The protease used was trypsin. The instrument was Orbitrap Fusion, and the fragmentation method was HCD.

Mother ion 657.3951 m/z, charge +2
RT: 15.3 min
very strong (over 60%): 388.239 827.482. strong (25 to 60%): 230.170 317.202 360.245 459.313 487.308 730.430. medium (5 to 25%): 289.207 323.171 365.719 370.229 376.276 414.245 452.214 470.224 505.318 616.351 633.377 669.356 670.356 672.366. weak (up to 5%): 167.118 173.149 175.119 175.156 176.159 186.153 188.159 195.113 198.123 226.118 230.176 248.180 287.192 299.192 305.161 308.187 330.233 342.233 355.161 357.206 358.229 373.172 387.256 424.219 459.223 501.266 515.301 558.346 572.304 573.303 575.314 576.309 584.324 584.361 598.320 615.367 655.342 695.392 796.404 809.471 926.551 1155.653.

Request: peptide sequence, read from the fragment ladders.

The precursor's neutral mass is 1312.776 Da, given m/z 657.3951 and charge 2+.

In the y series, reading runs from the C-terminus and begins at water plus a proton (19.018):
y1 376.276: +357.258 = K(+229.16)
y2 505.318: +129.042 = E
y3 633.377: +128.059 = Q
y4 730.430: +97.053 = P
y5 827.482: +97.052 = P
y6 926.551: +99.069 = V
Taking the last y ion from MH+ leaves 387.23 = a gap (could be A + S, or G + T, after taking off the terminal +229.16, in either order)

b ladder, read from the N-terminal end, beginning with a proton (1.007):
b1 317.202: +316.195 = S with the terminal +229.16
b2 388.239: +71.037 = A
b3 487.308: +99.069 = V
b4 584.361: +97.053 = P
b6 809.471: +225.110 = a gap (could be P + Q, in either order)
Final b -> MH+ less water: 486.30 = a gap (could be E + K(+229.16), in either order)

For the matched peptide, [TMT6plex]-SAVPPQEK[TMT6plex], the calculated mass is 1312.776 Da.

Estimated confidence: 99%
Fragment assignments: y1 376.276; y2 505.318; y3 633.377; y4 730.430; y4++ 365.719; y5 827.482; y5++ 414.245; y6 926.551; b1 317.202; b2 388.239; b3 487.308; b4 584.361; b6 809.471; y3-H2O 615.367; y3-NH3 616.351; y4-NH3++ 357.206; b2-H2O 370.229; a1 289.207; a2 360.245; a3 459.313; int(PP-CO) 167.118; int(PP) 195.113; int(PQ-CO) 198.123; int(PQ) 226.118; int(PPQ) 323.171; int(PQE) 355.161; int(PPQE) 452.214; tag ion 230.170